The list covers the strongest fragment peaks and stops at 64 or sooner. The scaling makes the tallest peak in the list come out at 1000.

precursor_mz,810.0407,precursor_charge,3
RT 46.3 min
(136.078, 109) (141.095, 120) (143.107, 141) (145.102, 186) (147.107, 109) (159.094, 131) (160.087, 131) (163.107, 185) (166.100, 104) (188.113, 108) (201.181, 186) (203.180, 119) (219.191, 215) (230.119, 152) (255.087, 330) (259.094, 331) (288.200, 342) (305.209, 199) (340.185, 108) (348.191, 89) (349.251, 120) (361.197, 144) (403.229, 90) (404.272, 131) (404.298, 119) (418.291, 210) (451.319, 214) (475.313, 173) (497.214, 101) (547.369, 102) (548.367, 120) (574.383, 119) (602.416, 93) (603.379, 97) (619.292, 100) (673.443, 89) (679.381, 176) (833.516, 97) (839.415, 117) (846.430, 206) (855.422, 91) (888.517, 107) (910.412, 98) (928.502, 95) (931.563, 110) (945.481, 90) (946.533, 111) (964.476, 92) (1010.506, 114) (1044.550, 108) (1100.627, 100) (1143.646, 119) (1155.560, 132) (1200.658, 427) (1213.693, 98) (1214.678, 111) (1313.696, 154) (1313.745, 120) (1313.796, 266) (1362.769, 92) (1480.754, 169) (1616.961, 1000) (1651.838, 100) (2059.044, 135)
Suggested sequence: (+304.21)-GGPYC(+57.02)AFEDLHWLSNM(+15.99)PN
Est. probability: 55%
Other contenders: none in contention
Observed mass: 2427.100 Da
What each peak is:
136.078: imm(Y)
159.094: imm(W)
679.381: b4
839.415: b5

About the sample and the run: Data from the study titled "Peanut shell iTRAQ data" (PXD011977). Source species: Arachis hypogaea. Recorded for this sample: run type: fraction series; material: shell; extract: high-pH reversed-phase peptide fraction; itraq channels: mixed treatment conditions. Protein digestion was performed with trypsin. MS used: TripleTOF 5600.